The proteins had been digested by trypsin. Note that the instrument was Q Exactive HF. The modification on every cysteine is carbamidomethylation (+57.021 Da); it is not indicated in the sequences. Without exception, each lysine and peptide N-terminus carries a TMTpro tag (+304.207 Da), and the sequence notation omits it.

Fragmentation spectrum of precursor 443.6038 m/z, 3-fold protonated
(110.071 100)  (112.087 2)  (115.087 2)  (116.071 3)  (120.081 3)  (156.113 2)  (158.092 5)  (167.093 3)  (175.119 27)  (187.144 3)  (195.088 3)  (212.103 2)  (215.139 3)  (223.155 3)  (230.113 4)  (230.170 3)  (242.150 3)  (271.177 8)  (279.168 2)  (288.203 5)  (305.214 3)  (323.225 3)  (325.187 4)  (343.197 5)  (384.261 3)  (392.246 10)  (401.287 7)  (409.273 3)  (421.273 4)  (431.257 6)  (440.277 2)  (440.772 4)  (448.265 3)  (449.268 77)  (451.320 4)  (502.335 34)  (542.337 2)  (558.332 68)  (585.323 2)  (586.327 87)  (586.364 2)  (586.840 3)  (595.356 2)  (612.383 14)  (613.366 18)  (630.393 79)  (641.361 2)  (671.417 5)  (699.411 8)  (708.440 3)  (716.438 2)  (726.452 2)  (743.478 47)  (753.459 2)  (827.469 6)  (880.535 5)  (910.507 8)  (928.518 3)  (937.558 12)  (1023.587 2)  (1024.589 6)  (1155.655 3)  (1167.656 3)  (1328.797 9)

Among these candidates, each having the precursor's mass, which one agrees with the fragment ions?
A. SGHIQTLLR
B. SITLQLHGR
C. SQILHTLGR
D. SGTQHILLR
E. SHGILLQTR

The peptide is SGHIQTLLR (A). Compare the matched b and y ions: 15 for A, 3 for B, 3 for C, 9 for D and 7 for E.

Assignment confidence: confident
Marked peaks: 110.071 [H immonium]; 586.327 [b3]; 630.393 [y5]; 449.268 [b2]; 558.332 [a3]; 743.478 [y6]; 502.335 [y4]; 175.119 [y1]; 613.366 [y5-NH3]; 612.383 [y5-H2O]; 937.558 [y8]; 392.246 [b1]; 1328.797 [precursor]; 699.411 [b4]; 271.177 [y2-NH3]; 910.507 [b6-H2O]; 401.287 [y3]; 827.469 [b5]; 431.257 [b2-H2O]; 288.203 [y2]; 880.535 [y7]; 671.417 [a4]; 158.092 [y1-NH3]; 343.197 [int(IQT)]; 421.273 [a2]; 325.187 [int(IQT-H2O)]; 440.772 [y7(2+)]; 230.113 [int(QT)]; 305.214 [tag ion]; 242.150 [int(IQ)]; 195.088 [int(GH)]; 215.139 [int(TL)]; 928.518 [b6]; 167.093 [int(GH-CO)]; 187.144 [int(TL-CO)]; 384.261 [y3-NH3]; 212.103 [int(QT-H2O)]; 726.452 [y6-NH3]; 1023.587 [b7-H2O]; 112.087 [R-NH3 immonium]